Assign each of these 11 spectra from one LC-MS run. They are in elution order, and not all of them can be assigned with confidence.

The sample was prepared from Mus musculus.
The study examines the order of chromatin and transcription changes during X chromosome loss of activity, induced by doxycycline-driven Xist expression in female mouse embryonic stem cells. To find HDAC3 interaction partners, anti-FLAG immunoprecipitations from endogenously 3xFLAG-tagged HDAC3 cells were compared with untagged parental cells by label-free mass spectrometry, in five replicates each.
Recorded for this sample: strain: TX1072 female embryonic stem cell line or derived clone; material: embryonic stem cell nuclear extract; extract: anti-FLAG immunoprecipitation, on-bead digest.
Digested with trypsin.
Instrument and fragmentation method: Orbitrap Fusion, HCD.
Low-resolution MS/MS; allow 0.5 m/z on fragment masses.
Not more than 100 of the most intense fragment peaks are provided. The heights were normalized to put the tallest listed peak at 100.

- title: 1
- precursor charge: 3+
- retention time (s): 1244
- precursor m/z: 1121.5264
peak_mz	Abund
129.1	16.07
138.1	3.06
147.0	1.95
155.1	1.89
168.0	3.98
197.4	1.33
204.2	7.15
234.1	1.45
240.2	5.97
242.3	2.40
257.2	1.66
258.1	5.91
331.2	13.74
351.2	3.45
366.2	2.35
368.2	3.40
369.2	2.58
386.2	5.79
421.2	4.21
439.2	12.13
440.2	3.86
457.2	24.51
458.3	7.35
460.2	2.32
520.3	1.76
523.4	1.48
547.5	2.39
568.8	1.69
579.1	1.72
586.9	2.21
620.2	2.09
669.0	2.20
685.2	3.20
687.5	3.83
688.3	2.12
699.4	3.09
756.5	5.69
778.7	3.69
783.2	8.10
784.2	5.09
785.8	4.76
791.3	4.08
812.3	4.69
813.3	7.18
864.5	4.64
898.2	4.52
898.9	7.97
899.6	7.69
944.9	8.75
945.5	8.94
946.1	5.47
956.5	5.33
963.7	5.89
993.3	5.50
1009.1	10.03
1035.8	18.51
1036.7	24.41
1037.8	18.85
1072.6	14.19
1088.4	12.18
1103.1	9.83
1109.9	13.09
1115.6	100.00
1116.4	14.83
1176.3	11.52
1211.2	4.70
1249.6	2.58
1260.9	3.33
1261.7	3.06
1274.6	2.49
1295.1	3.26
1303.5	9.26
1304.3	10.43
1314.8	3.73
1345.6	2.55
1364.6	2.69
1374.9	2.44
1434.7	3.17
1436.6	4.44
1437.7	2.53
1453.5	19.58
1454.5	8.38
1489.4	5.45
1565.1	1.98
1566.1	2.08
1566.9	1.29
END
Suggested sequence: EQKAPCVSESQSAGAGPANAATQGKEGPYSEPSK via the M+1 peak (confidence 85%); alternatively other (confidence 15%)
Monoisotopic mass: 3360.5528 Da; Source protein: PALM2-AKAP2 fusion protein (Pakap, O54931); Taxon: Mus musculus
Fragment matches: 129.1 = y1-H2O, 234.1 = y2, 240.2 = b2-H2O, 258.1 = b2, 331.2 = y3, 368.2 = b3-H2O, 386.2 = b3, 439.2 = b4-H2O, 457.2 = b4, 458.3 = b4 M+1, 460.2 = y4, 756.5 = b7, 864.5 = y8, 944.9 = y19(2+), 1009.1 = y21(2+), 1035.8 = y32(3+) or y22-H2O(2+), 1088.4 = y23(2+), 1115.6 = p-H2O(3+), 1176.3 = b25-H2O(2+), 1249.6 = b26(2+), 1274.6 = b12, 1303.5 = y27(2+), 1345.6 = b13, 1453.5 = y30(2+)

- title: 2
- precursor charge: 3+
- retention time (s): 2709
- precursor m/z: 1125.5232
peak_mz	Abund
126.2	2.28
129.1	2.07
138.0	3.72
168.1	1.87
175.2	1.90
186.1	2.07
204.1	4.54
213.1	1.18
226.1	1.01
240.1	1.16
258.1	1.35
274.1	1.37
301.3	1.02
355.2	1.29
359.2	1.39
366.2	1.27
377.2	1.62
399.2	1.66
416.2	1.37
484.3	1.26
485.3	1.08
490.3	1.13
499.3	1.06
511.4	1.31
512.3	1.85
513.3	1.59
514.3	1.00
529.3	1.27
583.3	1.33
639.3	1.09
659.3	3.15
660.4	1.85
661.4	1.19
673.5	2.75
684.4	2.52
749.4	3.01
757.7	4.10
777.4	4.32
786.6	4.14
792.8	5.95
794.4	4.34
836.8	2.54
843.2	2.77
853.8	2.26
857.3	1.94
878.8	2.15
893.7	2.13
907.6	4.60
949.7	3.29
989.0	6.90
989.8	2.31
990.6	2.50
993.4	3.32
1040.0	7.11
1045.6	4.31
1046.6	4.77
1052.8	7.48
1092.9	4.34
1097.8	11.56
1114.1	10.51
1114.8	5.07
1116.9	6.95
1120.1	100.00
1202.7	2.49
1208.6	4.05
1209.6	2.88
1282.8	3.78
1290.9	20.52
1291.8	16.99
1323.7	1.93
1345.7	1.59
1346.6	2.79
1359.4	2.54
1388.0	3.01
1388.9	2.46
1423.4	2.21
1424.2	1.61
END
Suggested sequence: QETGIAGHPTYQFSANTGPAHYMTEGHLAMR via the M+1 peak (confidence 85%); alternatively QETGIAGHPTYQFSAN[Deamidated]TGPAHYMTEGHLAMR (confidence 10%)
Monoisotopic mass: 3372.5404 Da; Source protein: Dual specificity tyrosine-phosphorylation-regulated kinase 1A (Dyrk1a, Q61214); Taxon: Mus musculus
Fragment matches (first sequence): 673.5 = y11(2+), 684.4 = y6, 794.4 = b8, 836.8 = y15(2+), 1045.6 = y9, 1208.6 = y10, 1209.6 = y10 M+1, 1290.9 = y23(2+), 1359.4 = y24(2+), 1388.0 = y25(2+), 1423.4 = y26(2+)

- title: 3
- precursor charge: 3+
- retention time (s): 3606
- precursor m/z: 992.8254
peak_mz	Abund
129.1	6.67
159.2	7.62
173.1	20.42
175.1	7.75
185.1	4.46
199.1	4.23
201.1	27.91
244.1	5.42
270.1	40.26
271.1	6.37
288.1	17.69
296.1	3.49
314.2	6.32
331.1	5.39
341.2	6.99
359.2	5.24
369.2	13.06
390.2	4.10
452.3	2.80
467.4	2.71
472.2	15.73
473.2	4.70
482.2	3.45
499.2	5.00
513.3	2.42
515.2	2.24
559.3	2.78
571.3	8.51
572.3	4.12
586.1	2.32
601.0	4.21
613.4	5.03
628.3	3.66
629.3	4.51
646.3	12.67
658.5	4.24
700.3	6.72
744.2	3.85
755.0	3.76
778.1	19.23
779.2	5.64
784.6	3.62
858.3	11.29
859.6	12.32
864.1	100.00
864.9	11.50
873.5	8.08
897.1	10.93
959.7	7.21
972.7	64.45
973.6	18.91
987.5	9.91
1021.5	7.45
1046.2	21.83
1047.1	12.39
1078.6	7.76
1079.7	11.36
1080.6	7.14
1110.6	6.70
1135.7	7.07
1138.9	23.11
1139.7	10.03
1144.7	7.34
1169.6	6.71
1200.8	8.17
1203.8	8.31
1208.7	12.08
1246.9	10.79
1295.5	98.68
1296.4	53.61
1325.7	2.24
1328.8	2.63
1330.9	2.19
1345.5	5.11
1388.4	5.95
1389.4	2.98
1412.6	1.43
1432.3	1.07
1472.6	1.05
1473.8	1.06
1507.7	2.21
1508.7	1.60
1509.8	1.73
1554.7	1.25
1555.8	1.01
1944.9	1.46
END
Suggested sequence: TVSVPSEGQFPEYPQEGTTKLEVPAER via the M+1 peak (confidence 40%); alternatively TVSVPSEGQ[Deamidated]FPEYPQEGTTKLEVPAER (confidence 25%); alternatively TVSVPSEGQFPEYPQ[Deamidated]EGTTKLEVPAER (confidence 15%); alternatively other (confidence 20%)
Source protein: RAS protein activator like 2 (Rasal2, E9PW37); Taxon: Mus musculus
Fragment matches (first sequence): 173.1 = a2, 175.1 = y1, 201.1 = b2, 270.1 = b3-H2O, 288.1 = b3, 359.2 = a4, 369.2 = b4-H2O, 472.2 = y4, 473.2 = y4 M+1, 571.3 = y5 or b6, 601.0 = y11(2+), 778.1 = y14(2+), 859.6 = y15(2+), 864.1 = y23(3+), 897.1 = y24(3+), 972.7 = y17(2+), 1046.2 = y18(2+), 1138.9 = y20(2+) or b21(2+), 1200.8 = y11, 1246.9 = y22(2+), 1295.5 = y23(2+), 1388.4 = y25(2+), 1554.7 = y14, 1555.8 = y14 M+1

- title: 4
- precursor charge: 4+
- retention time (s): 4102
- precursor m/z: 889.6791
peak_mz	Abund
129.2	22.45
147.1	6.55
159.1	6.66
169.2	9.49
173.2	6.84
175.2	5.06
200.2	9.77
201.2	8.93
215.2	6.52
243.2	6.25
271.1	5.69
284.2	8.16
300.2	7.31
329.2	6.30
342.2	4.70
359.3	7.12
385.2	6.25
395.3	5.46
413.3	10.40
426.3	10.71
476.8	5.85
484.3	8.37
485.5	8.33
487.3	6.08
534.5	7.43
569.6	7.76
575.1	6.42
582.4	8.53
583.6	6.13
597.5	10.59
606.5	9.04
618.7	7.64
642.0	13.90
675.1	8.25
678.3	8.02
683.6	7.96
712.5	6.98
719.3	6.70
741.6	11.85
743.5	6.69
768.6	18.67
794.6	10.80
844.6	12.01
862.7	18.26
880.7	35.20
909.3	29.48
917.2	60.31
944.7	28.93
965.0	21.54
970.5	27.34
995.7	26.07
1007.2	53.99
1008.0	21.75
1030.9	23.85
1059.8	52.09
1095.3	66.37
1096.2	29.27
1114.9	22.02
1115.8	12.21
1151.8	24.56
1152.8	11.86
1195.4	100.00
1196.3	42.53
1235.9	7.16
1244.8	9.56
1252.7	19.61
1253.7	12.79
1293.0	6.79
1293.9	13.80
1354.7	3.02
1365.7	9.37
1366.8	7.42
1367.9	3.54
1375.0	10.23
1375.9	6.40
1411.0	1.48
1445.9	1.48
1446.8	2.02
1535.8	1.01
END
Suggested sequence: GTEAKPGQSNPVSIAETAETCIAERTPFSSSSSSK via the M+1 peak (confidence 90%)
Monoisotopic mass: 3553.6842 Da; Source protein: Adenomatous polyposis coli protein (Apc, Q61315); Taxon: Mus musculus
Fragment matches: 129.2 = y1-H2O, 147.1 = y1, 159.1 = b2, 359.3 = b4, 385.2 = b8(2+), 487.3 = b5, 534.5 = b11(2+), 582.4 = y6, 606.5 = y17(3+), 844.6 = y16(2+), 862.7 = y25(3+), 909.3 = y17(2+), 944.7 = y18(2+), 970.5 = b10, 1059.8 = y20(2+), 1095.3 = y21(2+), 1151.8 = y22(2+), 1195.4 = y23(2+), 1244.8 = y24(2+), 1293.0 = y25(2+)

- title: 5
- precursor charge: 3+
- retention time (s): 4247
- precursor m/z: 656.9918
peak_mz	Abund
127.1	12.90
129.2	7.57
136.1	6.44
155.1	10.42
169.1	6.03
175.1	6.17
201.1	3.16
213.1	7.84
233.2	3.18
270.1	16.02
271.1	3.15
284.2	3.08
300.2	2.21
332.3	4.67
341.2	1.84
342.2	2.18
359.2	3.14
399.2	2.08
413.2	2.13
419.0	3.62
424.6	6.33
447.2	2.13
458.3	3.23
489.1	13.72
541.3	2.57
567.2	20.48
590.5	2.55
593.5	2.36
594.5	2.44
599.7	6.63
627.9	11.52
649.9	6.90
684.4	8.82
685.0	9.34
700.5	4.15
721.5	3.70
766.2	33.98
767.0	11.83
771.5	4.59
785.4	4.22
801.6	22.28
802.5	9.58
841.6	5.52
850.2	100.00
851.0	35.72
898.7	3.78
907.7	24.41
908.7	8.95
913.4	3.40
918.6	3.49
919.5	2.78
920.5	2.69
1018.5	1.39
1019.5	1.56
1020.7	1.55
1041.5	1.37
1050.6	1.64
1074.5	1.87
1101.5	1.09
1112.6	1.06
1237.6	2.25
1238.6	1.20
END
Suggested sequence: GPDPAYIYDEFLQQRR via the M+1 peak (confidence 99%)
Monoisotopic mass: 1966.9537 Da; Source protein: Genetic suppressor element 1 (Gse1, Q3U3C9); Taxon: Mus musculus
Fragment matches: 127.1 = a2, 136.1 = immonium Y, 155.1 = b2, 175.1 = y1, 270.1 = b3, 419.0 = y9(3+), 489.1 = y7(2+), 567.2 = y13(3+), 627.9 = y9(2+), 684.4 = y10(2+), 700.5 = y5, 766.2 = y11(2+), 801.6 = y12(2+), 850.2 = y13(2+), 907.7 = y14(2+), 1237.6 = y9-NH3, 1238.6 = y9-NH3 M+1

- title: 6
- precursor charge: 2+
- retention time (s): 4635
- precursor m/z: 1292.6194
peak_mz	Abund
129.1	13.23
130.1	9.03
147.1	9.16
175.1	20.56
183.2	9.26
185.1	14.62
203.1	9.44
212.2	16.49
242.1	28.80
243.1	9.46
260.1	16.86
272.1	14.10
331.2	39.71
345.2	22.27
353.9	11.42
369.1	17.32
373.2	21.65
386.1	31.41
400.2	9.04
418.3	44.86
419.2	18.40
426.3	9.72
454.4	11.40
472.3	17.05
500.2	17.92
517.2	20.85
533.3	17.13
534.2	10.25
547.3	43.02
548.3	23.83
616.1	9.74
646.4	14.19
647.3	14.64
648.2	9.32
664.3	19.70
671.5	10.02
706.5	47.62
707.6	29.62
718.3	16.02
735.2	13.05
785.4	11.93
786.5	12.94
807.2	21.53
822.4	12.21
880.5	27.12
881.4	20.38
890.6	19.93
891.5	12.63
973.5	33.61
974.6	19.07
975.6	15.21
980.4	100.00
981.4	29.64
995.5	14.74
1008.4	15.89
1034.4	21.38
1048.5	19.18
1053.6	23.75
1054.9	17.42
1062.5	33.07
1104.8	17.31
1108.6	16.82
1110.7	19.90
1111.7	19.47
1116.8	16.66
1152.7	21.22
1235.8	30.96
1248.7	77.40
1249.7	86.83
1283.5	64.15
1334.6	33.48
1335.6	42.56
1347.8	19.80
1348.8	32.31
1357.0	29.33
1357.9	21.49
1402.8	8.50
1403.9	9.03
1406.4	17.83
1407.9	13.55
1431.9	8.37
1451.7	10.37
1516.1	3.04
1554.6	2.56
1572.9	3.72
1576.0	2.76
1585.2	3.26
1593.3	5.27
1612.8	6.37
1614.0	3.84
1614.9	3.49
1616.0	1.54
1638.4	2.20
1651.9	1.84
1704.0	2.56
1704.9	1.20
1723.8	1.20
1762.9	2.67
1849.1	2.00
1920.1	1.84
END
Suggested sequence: NPCAMFASGEVKVPVGDSFLDSPSK via the M+2 peak (confidence 99%)
Monoisotopic mass: 2581.2193 Da; Source protein: Supervillin (Svil, Q8K4L3); Taxon: Mus musculus
Fragment matches: 129.1 = y1-H2O, 147.1 = y1, 212.2 = b2, 331.2 = y3, 369.1 = b4-NH3, 386.1 = b4, 400.2 = y4-H2O, 418.3 = y4, 500.2 = b5-NH3, 517.2 = b5, 533.3 = y5, 646.4 = y6, 647.3 = b6-NH3, 664.3 = b6, 718.3 = b7-NH3, 735.2 = b7, 822.4 = b8, 880.5 = y8, 980.4 = a10, 995.5 = y9, 1008.4 = b10, 1248.7 = y12, 1283.5 = p-NH3(2+), 1334.6 = b13, 1347.8 = y13, 1704.0 = y16, 1704.9 = y16 M+1

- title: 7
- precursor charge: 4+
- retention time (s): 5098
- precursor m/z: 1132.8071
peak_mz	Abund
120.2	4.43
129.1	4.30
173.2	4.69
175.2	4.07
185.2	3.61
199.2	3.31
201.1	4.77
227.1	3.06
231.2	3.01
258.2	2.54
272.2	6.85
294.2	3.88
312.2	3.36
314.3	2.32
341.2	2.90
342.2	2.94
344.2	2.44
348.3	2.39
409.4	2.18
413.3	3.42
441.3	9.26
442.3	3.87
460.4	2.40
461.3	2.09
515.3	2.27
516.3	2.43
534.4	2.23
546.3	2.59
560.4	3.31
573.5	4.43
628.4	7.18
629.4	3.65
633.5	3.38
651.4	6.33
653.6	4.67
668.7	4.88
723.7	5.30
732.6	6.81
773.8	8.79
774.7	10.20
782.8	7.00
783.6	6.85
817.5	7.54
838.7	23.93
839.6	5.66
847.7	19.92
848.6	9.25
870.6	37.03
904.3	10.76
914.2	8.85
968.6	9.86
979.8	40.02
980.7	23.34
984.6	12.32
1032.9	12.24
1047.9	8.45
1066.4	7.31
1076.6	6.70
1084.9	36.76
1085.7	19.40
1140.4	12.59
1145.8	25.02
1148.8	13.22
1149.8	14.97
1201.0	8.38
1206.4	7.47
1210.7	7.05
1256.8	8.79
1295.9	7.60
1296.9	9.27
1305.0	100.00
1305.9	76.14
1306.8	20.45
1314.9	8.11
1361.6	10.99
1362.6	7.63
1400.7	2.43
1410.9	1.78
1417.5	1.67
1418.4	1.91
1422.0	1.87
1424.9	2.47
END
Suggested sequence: SLFGEDEKELGEETEIIPTLEPLPPHEVPGHQSVFMN[Deamidated]EPR (confidence 20%); alternatively SLFGEDEKELGEETEIIPTLEPLPPHEVPGHQSVFMNEPR via the M+1 peak (confidence 10%); alternatively SLFGEDEKELGEETEIIPTLEPLPPHEVPGHQ[Deamidated]SVFMNEPR (confidence 5%); alternatively other (confidence 65%)
Fragment matches (first sequence): 120.2 = immonium F, 173.2 = a2, 175.2 = y1, 201.1 = b2, 272.2 = y2, 348.3 = b3, 534.4 = b5, 732.6 = b13(2+), 847.7 = b15(2+), 870.6 = y23(3+), 904.3 = b16(2+), 979.8 = y17(2+), 1084.9 = y19(2+), 1149.8 = y20(2+), 1206.4 = y21(2+), 1256.8 = y22(2+), 1305.0 = y23(2+), 1361.6 = y24(2+)

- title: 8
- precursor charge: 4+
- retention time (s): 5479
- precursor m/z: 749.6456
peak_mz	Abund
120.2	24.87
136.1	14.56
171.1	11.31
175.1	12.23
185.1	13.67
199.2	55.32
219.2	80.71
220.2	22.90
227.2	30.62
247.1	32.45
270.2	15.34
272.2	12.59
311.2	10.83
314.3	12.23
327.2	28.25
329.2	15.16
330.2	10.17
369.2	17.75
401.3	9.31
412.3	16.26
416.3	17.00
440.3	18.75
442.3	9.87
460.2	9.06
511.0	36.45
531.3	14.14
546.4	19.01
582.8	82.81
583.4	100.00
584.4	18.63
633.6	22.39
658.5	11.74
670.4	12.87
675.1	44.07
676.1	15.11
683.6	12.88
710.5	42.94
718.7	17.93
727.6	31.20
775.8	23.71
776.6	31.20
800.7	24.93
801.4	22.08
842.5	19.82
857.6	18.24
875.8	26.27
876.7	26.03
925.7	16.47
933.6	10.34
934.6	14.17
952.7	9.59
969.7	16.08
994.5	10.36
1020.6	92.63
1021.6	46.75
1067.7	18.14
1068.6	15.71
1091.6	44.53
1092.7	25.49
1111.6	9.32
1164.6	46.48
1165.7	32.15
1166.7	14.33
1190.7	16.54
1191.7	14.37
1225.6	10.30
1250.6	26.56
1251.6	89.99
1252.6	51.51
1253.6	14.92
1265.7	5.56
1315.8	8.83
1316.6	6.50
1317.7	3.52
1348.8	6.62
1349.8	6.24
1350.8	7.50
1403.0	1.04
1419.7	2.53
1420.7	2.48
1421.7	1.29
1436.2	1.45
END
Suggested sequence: SSILEQALPNDILFSTTPPYHSTLPPR via the M+1 peak (confidence 98%)
Monoisotopic mass: 2993.5498 Da; Source protein: Signal-induced proliferation-associated 1-like protein 2 (Sipa1l2, Q80TE4); Taxon: Mus musculus
Fragment matches: 120.2 = immonium F, 136.1 = immonium Y, 175.1 = y1 or b2, 185.1 = y3(2+), 270.2 = b3-H2O, 272.2 = y2, 369.2 = y3, 401.3 = b4, 582.8 = y10(2+), 583.4 = y5, 584.4 = y5 M+1, 633.6 = y11(2+), 658.5 = b6, 670.4 = y6, 718.7 = y19(3+) or y13-H2O(2+), 727.6 = y13(2+), 800.7 = y14(2+), 842.5 = b8, 857.6 = y15(2+), 1067.7 = y9, 1164.6 = y10, 1165.7 = y10 M+1, 1265.7 = y11, 1348.8 = y12-H2O, 1349.8 = y12-H2O M+1

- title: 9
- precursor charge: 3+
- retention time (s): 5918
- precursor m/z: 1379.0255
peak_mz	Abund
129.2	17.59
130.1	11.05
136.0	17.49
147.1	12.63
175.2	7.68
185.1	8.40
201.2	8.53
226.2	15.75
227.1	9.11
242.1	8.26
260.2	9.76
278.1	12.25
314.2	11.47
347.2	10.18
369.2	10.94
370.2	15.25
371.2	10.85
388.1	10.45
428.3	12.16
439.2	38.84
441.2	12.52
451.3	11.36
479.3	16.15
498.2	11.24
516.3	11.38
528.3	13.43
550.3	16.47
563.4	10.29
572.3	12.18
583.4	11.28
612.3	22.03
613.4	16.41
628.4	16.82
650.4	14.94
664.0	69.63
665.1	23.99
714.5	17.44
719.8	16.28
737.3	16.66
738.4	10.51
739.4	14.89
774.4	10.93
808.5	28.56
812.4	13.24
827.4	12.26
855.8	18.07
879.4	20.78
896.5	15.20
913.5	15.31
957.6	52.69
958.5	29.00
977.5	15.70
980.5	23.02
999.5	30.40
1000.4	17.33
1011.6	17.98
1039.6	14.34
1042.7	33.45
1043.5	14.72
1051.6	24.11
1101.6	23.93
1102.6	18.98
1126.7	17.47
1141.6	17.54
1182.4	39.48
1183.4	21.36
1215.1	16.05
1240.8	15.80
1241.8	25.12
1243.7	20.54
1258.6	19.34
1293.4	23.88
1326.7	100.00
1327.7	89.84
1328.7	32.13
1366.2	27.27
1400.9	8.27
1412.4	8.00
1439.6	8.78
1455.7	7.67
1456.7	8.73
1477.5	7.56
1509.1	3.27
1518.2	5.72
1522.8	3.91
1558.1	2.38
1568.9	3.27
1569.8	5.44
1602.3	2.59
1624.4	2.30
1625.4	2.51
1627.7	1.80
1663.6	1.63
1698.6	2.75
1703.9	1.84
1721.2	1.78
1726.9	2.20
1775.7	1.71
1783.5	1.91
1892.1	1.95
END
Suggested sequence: EIPGTLQDGQSDPTVASQQLADLSILEPQGSPSGAEQQIK via the M+2 peak (confidence 80%); alternatively EIPGTLQDGQSDPTVASQ[Deamidated]QLADLSILEPQGSPSGAEQQIK via the M+1 peak (confidence 5%); alternatively other (confidence 15%)
Fragment matches (first sequence): 129.2 = y1-H2O, 147.1 = y1, 260.2 = y2, 369.2 = a4, 370.2 = y3-H2O or b7(2+), 388.1 = y3, 479.3 = y9(2+), 498.2 = b5, 516.3 = y4, 583.4 = a6, 628.4 = y5-NH3, 664.0 = y13(2+), 739.4 = b7, 957.6 = y9, 958.5 = y9 M+1, 999.5 = y19(2+), 1039.6 = b10, 1101.6 = y11, 1102.6 = y11 M+1, 1126.7 = b22(2+) or b11, 1241.8 = b12, 1326.7 = y13, 1327.7 = y13 M+1, 1439.6 = b14, 1455.7 = y14, 1456.7 = y14 M+1, 1568.9 = y15

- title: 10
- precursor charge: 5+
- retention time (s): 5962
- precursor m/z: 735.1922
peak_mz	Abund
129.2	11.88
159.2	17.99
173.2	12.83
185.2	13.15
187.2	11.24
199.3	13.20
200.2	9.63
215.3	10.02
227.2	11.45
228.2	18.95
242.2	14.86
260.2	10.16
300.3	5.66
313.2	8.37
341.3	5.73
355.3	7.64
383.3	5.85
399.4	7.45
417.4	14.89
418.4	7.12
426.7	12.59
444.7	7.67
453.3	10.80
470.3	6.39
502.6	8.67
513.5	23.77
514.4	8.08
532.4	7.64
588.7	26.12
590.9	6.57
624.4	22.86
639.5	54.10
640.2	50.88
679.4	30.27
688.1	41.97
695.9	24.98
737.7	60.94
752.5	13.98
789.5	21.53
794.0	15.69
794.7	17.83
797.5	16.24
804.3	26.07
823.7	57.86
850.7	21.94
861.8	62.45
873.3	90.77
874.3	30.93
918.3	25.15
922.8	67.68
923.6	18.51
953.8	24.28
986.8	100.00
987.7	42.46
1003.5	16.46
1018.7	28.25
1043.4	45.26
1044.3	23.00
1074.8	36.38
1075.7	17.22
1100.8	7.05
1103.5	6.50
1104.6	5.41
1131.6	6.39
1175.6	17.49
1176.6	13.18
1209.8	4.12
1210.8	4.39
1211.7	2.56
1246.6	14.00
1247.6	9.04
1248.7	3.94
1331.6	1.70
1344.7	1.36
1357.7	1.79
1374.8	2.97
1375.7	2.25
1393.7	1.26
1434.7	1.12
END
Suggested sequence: KGNTPLWLAAN[Deamidated]GGHLDVVQLLVQATADVDAADNRK (confidence 45%); alternatively KGNTPLWLAANGGHLDVVQLLVQATADVDAADNRK via the M+1 peak (confidence 45%)
Source protein: Ankyrin repeat domain-containing protein 17 (Ankrd17, Q99NH0); Taxon: Mus musculus
Fragment matches (first sequence): 129.2 = y1-H2O, 159.2 = immonium W, 300.3 = b3, 383.3 = b4-H2O, 417.4 = y3, 444.7 = y8(2+), 470.3 = a5, 502.6 = y9(2+), 532.4 = y4, 688.1 = y13(2+), 737.7 = y14(2+), 789.5 = y7, 794.0 = y15(2+), 797.5 = b7, 823.7 = b16(2+), 850.7 = y16(2+), 873.3 = b17(2+), 922.8 = b18(2+), 986.8 = b19(2+), 1003.5 = y9, 1043.4 = b20(2+), 1074.8 = y10, 1075.7 = y10 M+1, 1175.6 = y11, 1176.6 = y11 M+1, 1246.6 = y12, 1247.6 = y12 M+1, 1374.8 = y13, 1375.7 = y13 M+1

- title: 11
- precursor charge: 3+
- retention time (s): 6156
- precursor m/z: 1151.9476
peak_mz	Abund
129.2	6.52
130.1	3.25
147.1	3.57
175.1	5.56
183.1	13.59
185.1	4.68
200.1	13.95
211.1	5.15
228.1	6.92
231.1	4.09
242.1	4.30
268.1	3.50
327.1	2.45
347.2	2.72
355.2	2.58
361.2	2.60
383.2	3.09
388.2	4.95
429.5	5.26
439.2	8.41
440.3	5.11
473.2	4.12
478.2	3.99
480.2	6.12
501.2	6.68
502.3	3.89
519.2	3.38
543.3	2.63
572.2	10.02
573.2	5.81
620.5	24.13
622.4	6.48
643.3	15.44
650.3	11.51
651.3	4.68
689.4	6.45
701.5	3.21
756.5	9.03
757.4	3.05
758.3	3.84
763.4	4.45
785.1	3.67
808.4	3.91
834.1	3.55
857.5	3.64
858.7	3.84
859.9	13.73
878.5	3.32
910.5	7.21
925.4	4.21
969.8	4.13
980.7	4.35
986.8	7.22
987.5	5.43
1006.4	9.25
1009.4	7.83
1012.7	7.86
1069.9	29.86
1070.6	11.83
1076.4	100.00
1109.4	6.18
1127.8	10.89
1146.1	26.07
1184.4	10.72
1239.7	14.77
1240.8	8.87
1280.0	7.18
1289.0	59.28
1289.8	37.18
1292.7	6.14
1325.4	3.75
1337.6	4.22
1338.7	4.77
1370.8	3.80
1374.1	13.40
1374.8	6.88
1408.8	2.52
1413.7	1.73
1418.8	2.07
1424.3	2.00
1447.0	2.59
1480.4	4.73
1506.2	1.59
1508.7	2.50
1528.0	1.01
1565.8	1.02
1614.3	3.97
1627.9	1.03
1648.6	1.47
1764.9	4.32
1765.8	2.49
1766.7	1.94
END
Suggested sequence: unknown